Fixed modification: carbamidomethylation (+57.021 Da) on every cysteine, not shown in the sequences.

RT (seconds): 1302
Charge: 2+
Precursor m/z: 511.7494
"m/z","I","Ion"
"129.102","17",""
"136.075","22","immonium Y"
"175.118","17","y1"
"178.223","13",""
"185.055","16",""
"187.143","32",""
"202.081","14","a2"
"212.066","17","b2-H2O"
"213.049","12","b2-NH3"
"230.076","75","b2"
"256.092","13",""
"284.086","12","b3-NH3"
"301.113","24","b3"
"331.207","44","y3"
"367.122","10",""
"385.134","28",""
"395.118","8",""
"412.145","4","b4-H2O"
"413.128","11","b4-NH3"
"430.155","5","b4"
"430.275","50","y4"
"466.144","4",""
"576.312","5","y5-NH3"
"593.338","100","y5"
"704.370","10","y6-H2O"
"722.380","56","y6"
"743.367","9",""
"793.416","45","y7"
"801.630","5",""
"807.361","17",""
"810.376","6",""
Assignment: DNAEYVGVR
Posterior probability: 99%
Calculated monoisotopic mass: 1021.4829 Da; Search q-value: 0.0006; Protein match: RNA polymerase-binding transcription factor CarD (carD, A0R561); Location: 51-59; Protein's organism: Mycolicibacterium smegmatis; Cleavage: one end was not made by the enzyme; Stretches of unproven order: D1-N2, G7-V8

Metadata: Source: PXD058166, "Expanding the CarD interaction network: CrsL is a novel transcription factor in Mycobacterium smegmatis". The origin of the sample is Mycolicibacterium smegmatis. Experimental condition: material: cells; genotype: CarD-FLAG; treatment: anhydrotetracycline induction; dose: 1 ng/mL anhydrotetracycline; time: stationary phase (24 h); medium: Middlebrook 7H9 with 0.2% glycerol and 0.05% Tween 80; extract: anti-FLAG immunoprecipitation eluate. Proteolysis: trypsin. Acquired on Orbitrap Fusion Lumos with HCD.